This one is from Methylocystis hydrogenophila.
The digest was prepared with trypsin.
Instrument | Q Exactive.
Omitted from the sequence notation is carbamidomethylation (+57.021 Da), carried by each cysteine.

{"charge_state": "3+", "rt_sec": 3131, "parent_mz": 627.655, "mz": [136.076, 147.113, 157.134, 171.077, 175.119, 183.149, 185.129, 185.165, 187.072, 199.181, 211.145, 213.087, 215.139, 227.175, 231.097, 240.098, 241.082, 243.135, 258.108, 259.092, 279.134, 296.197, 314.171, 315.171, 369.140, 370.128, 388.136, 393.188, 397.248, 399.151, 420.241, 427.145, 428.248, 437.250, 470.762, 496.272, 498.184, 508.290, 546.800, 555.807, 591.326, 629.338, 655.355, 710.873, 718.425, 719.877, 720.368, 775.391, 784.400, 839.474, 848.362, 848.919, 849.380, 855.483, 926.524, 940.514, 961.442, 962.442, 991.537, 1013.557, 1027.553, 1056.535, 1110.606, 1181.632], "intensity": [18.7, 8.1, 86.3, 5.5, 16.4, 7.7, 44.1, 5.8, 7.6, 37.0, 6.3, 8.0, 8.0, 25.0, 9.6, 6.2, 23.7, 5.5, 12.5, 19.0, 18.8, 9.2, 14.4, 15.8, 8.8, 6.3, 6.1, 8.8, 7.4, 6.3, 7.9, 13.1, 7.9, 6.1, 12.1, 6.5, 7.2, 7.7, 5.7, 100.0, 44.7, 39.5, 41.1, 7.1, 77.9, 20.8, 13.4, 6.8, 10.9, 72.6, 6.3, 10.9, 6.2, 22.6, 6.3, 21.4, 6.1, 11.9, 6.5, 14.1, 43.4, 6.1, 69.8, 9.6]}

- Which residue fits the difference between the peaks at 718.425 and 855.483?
  The gap comes to 137.058. The residue that fits is histidine (H), residue mass 137.059.

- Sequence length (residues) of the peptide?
  It has 18 residues.

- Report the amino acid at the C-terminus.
  R = arginine.

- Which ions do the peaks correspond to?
  * 175.119 = y1
* 437.250 = y3
* 508.290 = y4
* 718.425 = y6
* 855.483 = y7
* 428.248 = y7(2+)
* 926.524 = y8
* 1013.557 = y9
* 1110.606 = y10
* 555.807 = y10(2+)
* 591.326 = y11(2+)
* 655.355 = y13(2+)
* 719.877 = y14(2+)
* 784.400 = y15(2+)
* 848.919 = y16(2+)
* 185.129 = b2
* 314.171 = b3
* 546.800 = y10-H2O(2+)
* 710.873 = y14-H2O(2+)
* 775.391 = y15-H2O(2+)
* 157.134 = a2
* 183.149 = int PL-CO
* 187.072 = int EG
* 211.145 = int PL
* 215.139 = int IE-CO
* 231.097 = int EE-CO
* 240.098 = int EGA-H2O
* 241.082 = int EE-H2O
* 243.135 = int IE
* 258.108 = int EGA
* 259.092 = int EE
* 370.128 = int EEE-H2O
* 388.136 = int EEE
* 393.188 = int PSAH
* 136.076 = Y immonium

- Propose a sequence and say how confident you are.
  AIEEEGAAPSAHPLAYVR
Match probability: 99%

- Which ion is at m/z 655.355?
  Peak at m/z 655.355, assigned y13(2+): the last 13 residues (GAAPSAHPLAYVR), charge 2+.

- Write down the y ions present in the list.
  y1, y3, y4, y6, y7, y8, y9, y10, y11, y13, y14, y15 and y16.